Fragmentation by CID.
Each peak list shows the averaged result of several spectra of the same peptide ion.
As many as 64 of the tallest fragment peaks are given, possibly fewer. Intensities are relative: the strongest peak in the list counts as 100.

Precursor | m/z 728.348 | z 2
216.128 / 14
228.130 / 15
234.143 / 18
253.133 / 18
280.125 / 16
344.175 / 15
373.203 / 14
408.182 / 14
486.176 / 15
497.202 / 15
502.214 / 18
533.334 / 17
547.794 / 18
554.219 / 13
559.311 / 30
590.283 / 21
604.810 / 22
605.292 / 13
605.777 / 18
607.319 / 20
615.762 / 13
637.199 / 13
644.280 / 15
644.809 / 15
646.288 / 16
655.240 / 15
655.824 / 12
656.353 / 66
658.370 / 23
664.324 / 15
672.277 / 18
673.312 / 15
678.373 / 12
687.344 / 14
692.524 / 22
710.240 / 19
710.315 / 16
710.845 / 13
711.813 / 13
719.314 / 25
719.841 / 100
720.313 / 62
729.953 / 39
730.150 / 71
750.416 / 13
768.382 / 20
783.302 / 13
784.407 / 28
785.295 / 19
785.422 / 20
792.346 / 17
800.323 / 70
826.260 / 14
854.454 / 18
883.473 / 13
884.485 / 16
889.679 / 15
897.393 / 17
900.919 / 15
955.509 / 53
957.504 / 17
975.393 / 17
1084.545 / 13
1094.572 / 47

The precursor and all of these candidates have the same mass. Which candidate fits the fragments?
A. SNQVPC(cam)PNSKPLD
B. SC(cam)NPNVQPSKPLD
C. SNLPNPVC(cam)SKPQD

B, that is, SC(cam)NPNVQPSKPLD.

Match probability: 0.99
Marked peaks:
y3+ 344.175
int. C(cam)NPN 486.176
y10++ 547.794
y5+ 559.311
y11++ 604.810
b11++ 605.292
a6+ 644.280
b6-NH3+ 655.240
y6+ 656.353
b6+ 672.277
prec-H2O++ 719.314
prec-NH3++ 719.841
b7-NH3+ 783.302
y7+ 784.407
y7+ 13C 785.422
b7+ 800.323
y8+ 883.473
b8+ 897.393
y10+ 1094.572